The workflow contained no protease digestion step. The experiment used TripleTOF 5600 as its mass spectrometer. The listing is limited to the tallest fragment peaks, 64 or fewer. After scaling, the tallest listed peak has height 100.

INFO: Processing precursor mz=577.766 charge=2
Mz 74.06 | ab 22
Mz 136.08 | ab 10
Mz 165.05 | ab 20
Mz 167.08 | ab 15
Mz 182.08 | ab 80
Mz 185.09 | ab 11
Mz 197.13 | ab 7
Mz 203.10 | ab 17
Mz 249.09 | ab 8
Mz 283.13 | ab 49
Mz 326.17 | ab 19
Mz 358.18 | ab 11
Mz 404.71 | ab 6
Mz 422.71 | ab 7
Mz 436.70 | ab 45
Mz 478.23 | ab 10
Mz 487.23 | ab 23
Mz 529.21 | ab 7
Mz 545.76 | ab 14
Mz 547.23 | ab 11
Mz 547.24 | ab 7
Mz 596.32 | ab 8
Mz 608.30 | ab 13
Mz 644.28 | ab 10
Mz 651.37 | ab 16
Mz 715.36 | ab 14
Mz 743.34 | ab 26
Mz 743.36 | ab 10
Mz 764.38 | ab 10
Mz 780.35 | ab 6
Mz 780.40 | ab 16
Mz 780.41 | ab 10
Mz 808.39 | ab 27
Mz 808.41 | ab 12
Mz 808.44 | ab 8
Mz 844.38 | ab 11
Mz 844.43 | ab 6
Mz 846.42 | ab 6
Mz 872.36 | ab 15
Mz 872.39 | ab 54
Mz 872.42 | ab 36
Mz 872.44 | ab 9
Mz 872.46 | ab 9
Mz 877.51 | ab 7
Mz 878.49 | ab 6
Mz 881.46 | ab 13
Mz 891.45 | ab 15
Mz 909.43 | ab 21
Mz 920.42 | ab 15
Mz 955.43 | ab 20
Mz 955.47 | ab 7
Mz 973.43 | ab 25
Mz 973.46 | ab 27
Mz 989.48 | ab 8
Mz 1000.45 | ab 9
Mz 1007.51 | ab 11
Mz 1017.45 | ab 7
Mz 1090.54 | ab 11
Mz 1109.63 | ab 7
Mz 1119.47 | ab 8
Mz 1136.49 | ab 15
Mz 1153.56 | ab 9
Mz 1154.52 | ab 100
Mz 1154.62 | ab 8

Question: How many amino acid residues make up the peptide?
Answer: Number of residues: 9.

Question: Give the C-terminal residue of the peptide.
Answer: It is tyrosine (Y).

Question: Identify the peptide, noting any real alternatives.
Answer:
#1 M[+15.9949]ENRPVETY: 0.99

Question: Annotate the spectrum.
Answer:
- y1, 182.08
- b7, 872.39
- y2, 283.13
- b7^2, 436.70
- b7-CH4SO, 808.39
- b6, 743.34
- b8, 973.43
- b8^2, 487.23
- b8-CH4SO, 909.43
- b8-H2O, 955.43
- y5, 608.30
- b4, 547.23
- imm. Y, 136.08
- y6, 764.38
- b5, 644.28
- a2, 249.09
- y8-H2O, 989.48
- b4-H2O, 529.21